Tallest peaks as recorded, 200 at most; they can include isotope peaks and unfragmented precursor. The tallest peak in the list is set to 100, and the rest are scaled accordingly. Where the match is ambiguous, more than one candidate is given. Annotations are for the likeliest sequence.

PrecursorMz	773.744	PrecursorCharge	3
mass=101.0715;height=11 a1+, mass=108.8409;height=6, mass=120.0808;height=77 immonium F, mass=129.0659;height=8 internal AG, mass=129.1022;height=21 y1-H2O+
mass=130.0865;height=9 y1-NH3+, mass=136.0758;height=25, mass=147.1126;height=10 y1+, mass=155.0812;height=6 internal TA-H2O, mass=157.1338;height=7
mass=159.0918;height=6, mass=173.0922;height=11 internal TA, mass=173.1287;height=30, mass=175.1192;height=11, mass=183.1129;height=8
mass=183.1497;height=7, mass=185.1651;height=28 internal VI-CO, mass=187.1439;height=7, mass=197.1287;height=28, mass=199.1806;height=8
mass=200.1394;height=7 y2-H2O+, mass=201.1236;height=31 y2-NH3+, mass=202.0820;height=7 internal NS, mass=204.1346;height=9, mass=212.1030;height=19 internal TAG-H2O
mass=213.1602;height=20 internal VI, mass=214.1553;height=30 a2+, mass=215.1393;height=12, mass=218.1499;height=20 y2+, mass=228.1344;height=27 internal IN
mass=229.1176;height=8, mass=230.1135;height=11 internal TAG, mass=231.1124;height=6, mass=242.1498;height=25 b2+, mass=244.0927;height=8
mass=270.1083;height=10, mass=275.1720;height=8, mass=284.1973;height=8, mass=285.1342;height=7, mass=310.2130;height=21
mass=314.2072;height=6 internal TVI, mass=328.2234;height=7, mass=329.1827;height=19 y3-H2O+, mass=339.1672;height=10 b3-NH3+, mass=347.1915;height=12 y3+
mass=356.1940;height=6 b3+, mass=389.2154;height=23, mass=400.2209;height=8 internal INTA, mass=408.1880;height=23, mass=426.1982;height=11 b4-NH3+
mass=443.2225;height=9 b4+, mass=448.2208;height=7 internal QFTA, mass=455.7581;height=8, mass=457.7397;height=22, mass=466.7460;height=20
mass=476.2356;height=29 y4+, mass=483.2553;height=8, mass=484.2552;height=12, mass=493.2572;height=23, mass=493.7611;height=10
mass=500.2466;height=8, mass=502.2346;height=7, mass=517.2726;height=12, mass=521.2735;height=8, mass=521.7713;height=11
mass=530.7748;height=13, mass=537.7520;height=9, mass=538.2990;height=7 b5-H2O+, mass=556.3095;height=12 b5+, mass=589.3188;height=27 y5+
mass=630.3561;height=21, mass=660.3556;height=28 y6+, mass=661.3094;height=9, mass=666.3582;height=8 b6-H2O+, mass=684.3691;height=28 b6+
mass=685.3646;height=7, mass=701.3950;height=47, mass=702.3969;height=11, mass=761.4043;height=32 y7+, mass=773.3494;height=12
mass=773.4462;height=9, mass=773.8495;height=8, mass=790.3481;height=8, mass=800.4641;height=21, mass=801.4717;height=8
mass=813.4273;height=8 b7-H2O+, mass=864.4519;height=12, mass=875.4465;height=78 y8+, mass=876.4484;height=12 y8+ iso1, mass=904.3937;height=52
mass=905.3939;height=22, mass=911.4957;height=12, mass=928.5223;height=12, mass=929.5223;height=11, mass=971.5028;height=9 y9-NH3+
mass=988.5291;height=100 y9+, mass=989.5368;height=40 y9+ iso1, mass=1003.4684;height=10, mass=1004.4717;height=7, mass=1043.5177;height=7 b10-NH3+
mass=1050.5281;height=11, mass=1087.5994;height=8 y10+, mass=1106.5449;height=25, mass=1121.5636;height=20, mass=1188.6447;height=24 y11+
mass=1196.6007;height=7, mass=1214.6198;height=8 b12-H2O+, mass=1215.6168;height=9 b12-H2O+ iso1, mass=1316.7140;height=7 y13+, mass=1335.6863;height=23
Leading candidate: QINSLQFTAGATVINTAIEEAK
Probability correct: 99%
Modifications: none
Molecular formula: C101H167N27O35
Calculated mass: 2318.2118 Da
Bond coverage: 17 of 21
Taxon: Stylophora pistillata
Observed mass: 2318.210 Da
Order not shown by the fragments: Q1-I2, F7-A9, G10-A11
Looks chimeric with: HFGFTAENVADTVQVALQNAGK (3+, m/z 773.06): y2+ 204.13, y3+ 275.17, b2+ 285.13, y4+ 389.22, y5+ 517.27, y6+ 630.36, b6+ 661.31, y7+ 701.40, b7+ 790.35, y8+ 800.46, b8+ 904.39, y9+ 928.52, b9+ 1003.47

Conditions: The proteins had been digested by trypsin. The measurements were made on Q Exactive HF.